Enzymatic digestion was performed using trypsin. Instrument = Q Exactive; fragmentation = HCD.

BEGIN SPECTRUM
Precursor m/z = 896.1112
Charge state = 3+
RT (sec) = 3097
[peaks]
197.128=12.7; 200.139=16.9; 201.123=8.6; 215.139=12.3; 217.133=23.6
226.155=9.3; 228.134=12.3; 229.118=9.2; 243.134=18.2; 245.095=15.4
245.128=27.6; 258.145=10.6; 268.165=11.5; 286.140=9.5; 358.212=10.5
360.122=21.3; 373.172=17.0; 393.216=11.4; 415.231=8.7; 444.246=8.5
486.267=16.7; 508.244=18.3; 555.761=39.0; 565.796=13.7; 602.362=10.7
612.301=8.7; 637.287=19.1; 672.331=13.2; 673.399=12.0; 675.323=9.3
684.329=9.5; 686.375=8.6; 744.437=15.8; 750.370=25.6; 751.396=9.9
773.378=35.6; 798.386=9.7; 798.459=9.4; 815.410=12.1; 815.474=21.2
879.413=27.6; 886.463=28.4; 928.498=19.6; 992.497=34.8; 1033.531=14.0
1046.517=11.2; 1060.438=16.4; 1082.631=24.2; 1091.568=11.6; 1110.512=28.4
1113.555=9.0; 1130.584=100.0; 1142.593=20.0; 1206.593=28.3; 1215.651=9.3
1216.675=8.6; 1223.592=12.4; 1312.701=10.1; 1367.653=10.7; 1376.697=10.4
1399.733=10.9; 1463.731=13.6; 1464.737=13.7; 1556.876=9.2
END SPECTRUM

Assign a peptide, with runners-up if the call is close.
{"M[+15.9949]PDPKPVAEEISGIDVLELEDM[+15.9949]VK": 0.99}

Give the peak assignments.
245.095: b2
258.145: int(ISG)
268.165: int(PVA)
286.140: int(GID)
360.122: b3
373.172: int(SGID)
393.216: y3
444.246: y4-CH4SO
508.244: y4
555.761: b10 2+
612.301: b11 2+
637.287: y5
675.323: b13-H2O 2+
684.329: b13 2+
686.375: y6-CH4SO
750.370: y6
798.386: b15 2+
815.410: y7-CH4SO
879.413: y7
928.498: y8-CH4SO
992.497: y8
1046.517: b10-CH4SO
1091.568: y9
1110.512: b10
1142.593: y10-CH4SO
1206.593: y10
1223.592: b11
1312.701: y12-CH4SO
1367.653: b13
1376.697: y12
1399.733: y13-CH4SO
1463.731: y13
1464.737: y13 isotope

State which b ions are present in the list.
b2, b3, b10, b11, b13 and b15.

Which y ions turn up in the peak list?
y3, y4, y5, y6, y7, y8, y9, y10, y12 and y13.